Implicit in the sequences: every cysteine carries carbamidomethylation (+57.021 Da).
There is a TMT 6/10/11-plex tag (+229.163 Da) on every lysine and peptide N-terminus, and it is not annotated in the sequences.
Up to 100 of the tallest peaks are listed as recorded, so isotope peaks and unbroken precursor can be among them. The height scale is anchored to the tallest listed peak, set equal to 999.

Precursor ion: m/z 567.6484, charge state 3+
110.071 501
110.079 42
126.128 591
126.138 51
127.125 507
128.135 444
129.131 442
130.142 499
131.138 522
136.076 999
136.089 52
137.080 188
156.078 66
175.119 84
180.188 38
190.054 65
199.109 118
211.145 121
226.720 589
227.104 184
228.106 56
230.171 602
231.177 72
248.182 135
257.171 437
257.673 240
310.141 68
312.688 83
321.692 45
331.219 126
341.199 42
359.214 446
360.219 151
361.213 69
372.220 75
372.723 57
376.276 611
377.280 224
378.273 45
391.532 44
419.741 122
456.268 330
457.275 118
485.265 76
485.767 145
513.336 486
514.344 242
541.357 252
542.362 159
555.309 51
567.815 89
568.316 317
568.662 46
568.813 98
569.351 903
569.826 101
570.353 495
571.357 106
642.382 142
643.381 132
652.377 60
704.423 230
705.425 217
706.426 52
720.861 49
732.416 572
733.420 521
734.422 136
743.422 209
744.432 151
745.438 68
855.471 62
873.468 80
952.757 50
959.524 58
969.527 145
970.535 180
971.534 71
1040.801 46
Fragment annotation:
376.276 → y1
513.336 → y2
257.171 → y2(2+)
642.382 → y3
321.692 → y3(2+)
743.422 → y4
372.220 → y4(2+)
969.527 → y6
485.265 → y6(2+)
359.214 → b1
456.268 → b2
569.351 → b3
732.416 → b4
312.688 → y3-H2O(2+)
331.219 → a1
541.357 → a3
704.423 → a4
199.109 → int. PE-CO
211.145 → int. PL
227.104 → int. PE
110.071 → H immonium
136.076 → Y immonium
230.171 → intact tag
126.128 → tag reporter
127.125 → tag reporter
128.135 → tag reporter
129.131 → tag reporter
130.142 → tag reporter
131.138 → tag reporter
137.080 → Y immonium 13C
228.106 → int. PE 13C
231.177 → intact tag 13C
257.673 → y2(2+) 13C
360.219 → b1 13C
372.723 → y4(2+) 13C
377.280 → y1 13C
457.275 → b2 13C
514.344 → y2 13C
542.362 → a3 13C
570.353 → b3 13C
571.357 → b3 13C2
733.420 → b4 13C
734.422 → b4 13C2
744.432 → y4 13C
745.438 → y4 13C2
Candidates, best first:
1. EPLYPETEHK (prob. 0.90)
Modifications: only the fixed ones
Precursor mass error: +2.8 ppm
Intensity explained: 80%
Neutral mass: 1699.923 Da

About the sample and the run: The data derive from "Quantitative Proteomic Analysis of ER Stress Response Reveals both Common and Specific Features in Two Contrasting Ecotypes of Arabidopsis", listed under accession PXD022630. The sample was taken from Arabidopsis thaliana. Sample details: material: whole seedlings. The protein sample was treated with trypsin for digestion. Which instrument and fragmentation? Q Exactive and HCD.